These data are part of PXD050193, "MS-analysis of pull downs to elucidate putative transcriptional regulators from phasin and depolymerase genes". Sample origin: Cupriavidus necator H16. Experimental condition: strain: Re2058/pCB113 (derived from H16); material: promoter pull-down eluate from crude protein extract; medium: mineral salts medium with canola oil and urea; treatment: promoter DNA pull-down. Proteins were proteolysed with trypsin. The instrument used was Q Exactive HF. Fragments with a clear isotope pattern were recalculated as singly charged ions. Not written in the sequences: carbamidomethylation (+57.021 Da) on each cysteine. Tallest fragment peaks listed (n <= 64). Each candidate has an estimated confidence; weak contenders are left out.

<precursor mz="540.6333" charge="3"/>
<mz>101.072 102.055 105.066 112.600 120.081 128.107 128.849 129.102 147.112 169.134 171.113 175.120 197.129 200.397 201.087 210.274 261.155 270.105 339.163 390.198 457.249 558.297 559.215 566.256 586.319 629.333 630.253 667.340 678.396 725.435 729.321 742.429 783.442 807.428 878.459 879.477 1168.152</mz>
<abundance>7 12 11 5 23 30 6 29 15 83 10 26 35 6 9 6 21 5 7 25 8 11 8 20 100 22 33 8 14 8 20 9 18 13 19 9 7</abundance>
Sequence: RATQTAIAEFEVKR
Reliability: 0.99
Modified residues: none | Chemical formula: C70H118N22O22 | Precursor error: -0.6 ppm | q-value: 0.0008 | Protein: Large ribosomal subunit protein bL9 (rplI, Q0K9E8) | Protein's organism: Cupriavidus necator | Residues whose order the peaks leave open: R1-Q4, F10-K13
Fragment matches:
175.120  y1 +R
678.396  y5
807.428  y6 +E
878.459  y7 +A
457.249  b4
558.297  b5 +T
629.333  b6 +A
742.429  b7 +I
101.072  imm(Q)
102.055  imm(E)
120.081  imm(F)